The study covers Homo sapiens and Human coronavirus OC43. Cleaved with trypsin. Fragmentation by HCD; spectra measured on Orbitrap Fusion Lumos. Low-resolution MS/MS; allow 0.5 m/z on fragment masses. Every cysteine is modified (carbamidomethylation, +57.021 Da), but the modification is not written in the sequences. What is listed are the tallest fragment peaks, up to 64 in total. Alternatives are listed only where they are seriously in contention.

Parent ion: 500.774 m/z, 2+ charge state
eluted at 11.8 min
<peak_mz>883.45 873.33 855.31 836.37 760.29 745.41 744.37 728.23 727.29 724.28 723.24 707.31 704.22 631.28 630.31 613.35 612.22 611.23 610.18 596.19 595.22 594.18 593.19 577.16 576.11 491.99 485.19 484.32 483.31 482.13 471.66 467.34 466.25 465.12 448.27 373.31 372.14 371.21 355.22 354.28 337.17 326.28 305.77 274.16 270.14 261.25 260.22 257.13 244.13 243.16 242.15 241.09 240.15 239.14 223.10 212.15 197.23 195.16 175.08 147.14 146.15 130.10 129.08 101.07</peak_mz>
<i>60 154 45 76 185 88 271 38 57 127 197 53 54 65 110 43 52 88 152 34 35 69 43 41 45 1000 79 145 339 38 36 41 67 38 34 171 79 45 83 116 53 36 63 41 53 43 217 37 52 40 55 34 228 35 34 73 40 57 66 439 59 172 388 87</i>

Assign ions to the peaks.
147.14 -> y1, 260.22 -> y2, 373.31 -> y3, 630.31 -> y5, 744.37 -> y6, 257.13 -> b2, 371.21 -> b3, 129.08 -> y1-18, 239.14 -> b2-18, 240.15 -> b2-17, 354.28 -> b3-17, 482.13 -> b4-18, 610.18 -> b5-18, 836.37 -> b7-18, 101.07 -> a1, 491.99 -> precursor-18^2, 745.41 -> y6 isotope

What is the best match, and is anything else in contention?
QQNEQLIK
P(correct): 99%